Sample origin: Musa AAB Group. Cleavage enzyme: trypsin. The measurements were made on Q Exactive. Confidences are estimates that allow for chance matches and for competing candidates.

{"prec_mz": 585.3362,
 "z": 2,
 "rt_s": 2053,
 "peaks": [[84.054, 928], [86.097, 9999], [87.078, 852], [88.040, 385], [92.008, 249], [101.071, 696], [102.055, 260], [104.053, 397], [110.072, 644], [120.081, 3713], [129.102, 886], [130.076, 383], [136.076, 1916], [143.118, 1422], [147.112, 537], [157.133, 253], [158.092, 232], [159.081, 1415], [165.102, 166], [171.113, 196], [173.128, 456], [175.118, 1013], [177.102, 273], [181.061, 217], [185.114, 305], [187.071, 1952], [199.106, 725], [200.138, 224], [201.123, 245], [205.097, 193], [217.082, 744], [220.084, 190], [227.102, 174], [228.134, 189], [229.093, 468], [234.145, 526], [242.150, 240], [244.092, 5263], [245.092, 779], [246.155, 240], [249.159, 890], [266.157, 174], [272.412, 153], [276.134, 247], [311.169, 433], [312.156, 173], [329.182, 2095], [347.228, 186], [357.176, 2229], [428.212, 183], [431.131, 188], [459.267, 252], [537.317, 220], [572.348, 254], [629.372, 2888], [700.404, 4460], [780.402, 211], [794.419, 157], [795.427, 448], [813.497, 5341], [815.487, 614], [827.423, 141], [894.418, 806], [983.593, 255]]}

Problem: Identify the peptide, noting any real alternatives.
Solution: DAGIIAGLNVAR
Confidence: almost certain
Other candidates: none

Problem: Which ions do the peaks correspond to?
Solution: {"immonium L/I": 86.097, "y8": 813.497, "b3": 244.092, "y7": 700.404, "y6": 629.372, "b4": 357.176, "a4": 329.182, "b2": 187.071, "int GI-CO": 143.118, "y1": 175.118, "a1": 88.040, "y10": 983.593, "y5": 572.348, "y4": 459.267, "int AGI": 242.150, "y2": 246.155, "y1-NH3": 158.092, "int LN-CO": 200.138, "int GI": 171.113, "int LN": 228.134}

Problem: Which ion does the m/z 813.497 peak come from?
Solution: m/z 813.497 is identified as y8, representing the last 8 residues (IAGLNVAR), charge 1+.